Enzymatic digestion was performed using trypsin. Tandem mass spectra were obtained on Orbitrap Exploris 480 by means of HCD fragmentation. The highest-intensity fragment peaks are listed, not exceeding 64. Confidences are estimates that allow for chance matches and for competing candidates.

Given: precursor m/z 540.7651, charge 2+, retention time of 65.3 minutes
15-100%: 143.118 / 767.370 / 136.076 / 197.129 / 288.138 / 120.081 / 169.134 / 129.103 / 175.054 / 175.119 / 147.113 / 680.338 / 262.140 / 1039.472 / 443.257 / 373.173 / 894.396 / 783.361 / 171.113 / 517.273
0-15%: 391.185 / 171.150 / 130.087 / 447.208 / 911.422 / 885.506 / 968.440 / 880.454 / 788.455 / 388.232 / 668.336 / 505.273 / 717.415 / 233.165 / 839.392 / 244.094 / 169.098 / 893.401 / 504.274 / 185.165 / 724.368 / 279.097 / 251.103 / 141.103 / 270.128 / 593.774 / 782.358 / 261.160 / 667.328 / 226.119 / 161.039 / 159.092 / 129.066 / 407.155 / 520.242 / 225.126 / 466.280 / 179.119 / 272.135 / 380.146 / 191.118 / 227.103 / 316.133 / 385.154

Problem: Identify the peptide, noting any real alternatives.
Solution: GLQDYIEDK
Confidence: confident, 99%
Also possible: none close

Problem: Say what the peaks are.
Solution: 129.103: y1-H2O; 130.087: y1-NH3; 136.076: imm Y; 143.118: a2; 147.113: y1; 171.113: b2; 262.140: y2; 373.173: y3-H2O; 391.185: y3; 407.155: internal QDY; 520.242: internal LQDY; 667.328: y5; 782.358: y6

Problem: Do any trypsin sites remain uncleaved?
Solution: Missed cleavages: none.

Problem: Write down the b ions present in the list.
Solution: b2.

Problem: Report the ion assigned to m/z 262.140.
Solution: The peak at m/z 262.140 is assigned to y2, which represents the last 2 residues (DK), charge 1+.

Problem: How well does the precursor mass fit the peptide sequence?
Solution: The computed m/z is 540.7640; the error is therefore +2.0 ppm.